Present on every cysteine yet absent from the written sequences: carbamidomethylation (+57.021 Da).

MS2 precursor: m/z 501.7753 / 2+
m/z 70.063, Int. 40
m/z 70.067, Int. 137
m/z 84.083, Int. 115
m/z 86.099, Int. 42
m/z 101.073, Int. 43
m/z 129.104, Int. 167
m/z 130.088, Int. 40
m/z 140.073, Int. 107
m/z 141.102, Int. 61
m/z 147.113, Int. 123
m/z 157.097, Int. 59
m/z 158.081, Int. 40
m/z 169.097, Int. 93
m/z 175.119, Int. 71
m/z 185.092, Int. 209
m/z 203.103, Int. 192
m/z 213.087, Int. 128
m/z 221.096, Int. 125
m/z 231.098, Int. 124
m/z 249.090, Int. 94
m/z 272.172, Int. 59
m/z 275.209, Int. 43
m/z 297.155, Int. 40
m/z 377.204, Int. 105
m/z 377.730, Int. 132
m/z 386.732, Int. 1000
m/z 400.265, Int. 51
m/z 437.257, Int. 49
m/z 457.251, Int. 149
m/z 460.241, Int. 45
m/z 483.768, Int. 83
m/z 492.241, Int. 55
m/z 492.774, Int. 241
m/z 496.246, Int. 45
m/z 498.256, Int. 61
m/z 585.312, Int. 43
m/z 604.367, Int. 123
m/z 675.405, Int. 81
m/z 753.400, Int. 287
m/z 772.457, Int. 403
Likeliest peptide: ETPATEVKK
Confidence: confident, 99%
PTMs: none
Molecular formula: C43H75N11O16
Theoretical neutral mass: 1001.5393 Da
Error: -3.3 ppm
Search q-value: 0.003
Observed mass: 1001.536 Da
Order not fixed by the main ion series: T5-V7
Fragment ions:
- y1, 147.113
- y2, 275.209
- y5, 604.367
- y6, 675.405
- y7, 772.457
- y7++, 386.732
- y8++, 437.257
- b2, 231.098
- y1-NH3, 130.088
- y7-H2O++, 377.730
- b2-H2O, 213.087
- a2, 203.103
- precursor-H2O++, 492.774
- int. PA-CO, 141.102
- int. PA, 169.097
- int. PATEV, 498.256

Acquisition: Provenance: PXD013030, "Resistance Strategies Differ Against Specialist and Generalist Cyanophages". Sample details: organism: Synechococcus; treatment: cyanophage infection. Protein cleavage by trypsin. Precursors were fragmented using HCD; instrument: Q Exactive.